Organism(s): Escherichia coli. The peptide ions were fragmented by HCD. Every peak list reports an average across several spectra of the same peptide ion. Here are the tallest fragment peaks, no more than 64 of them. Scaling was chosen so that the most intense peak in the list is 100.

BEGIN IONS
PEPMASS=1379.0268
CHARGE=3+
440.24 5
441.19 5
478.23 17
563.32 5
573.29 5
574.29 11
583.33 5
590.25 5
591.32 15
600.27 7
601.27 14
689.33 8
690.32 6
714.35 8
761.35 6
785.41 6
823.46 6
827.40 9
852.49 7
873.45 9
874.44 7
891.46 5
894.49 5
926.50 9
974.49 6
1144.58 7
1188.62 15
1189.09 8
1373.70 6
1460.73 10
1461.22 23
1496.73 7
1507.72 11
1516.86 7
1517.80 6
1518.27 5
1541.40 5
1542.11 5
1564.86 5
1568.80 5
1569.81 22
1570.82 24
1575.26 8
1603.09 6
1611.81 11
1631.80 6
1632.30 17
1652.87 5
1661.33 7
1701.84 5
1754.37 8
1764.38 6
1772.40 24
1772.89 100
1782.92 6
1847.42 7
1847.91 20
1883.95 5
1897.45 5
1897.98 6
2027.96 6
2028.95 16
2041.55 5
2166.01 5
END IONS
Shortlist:
#1 SYLNIPAIISAAEITGAVAIHPGYGFLSEN[Deamidated]AN[Deamidated]FAEQVER (prob. 25%)
#2 SYLN[Deamidated]IPAIISAAEITGAVAIHPGYGFLSEN[Deamidated]ANFAEQVER (prob. 15%)
#3 SYLN[Deamidated]IPAIISAAEITGAVAIHPGYGFLSENAN[Deamidated]FAEQVER (prob. 15%)
Same sequence; the site is what is uncertain.
Fragment ions (best match): b4+ (478.23), a5+ (563.32), b5-H2O+ (573.29), b5-NH3+ (574.29), y10++ (590.25), b5+ (591.32), y12-H2O++ (689.33), y6-NH3+ (714.35), y27++ (1461.22), y28++ (1496.73), y31++ (1632.30), y34-NH3++ (1764.38), y34++ (1772.89)